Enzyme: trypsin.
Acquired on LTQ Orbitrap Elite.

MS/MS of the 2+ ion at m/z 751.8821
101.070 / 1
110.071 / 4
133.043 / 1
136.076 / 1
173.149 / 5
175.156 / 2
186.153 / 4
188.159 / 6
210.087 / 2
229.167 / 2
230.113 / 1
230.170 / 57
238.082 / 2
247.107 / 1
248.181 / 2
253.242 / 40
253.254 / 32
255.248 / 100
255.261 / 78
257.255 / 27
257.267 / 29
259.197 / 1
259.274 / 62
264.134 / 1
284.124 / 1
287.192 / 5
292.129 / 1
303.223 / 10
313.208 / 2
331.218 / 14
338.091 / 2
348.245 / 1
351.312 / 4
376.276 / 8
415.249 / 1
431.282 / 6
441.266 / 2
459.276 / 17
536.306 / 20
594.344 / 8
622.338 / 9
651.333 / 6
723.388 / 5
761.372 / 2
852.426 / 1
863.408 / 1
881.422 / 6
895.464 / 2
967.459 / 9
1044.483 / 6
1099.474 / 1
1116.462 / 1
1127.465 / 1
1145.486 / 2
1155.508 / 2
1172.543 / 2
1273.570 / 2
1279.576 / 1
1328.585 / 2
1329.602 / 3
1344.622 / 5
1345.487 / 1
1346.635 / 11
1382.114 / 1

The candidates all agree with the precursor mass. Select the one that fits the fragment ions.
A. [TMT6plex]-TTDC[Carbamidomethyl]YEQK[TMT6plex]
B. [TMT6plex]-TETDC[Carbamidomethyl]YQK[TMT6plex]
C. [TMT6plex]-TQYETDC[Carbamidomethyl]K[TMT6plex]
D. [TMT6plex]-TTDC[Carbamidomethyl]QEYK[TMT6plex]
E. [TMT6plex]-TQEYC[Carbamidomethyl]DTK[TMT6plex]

C. Ion types: b and y; matched: 4 for A, 4 for B, 11 for C, 4 for D and 6 for E.

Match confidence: 95%
Assignments: 101.070: imm Q | 133.043: imm C(cam) | 136.076: imm Y | 230.170: cleaved tag | 303.223: a1 | 331.218: b1 | 376.276: y1 | 431.282: a2 | 441.266: b2-H2O | 459.276: b2 | 536.306: y2 | 594.344: a3 | 622.338: b3 | 651.333: y3 | 852.426: b5 | 863.408: y5-H2O | 881.422: y5 | 967.459: b6 | 1044.483: y6 | 1155.508: y7-NH3 | 1172.543: y7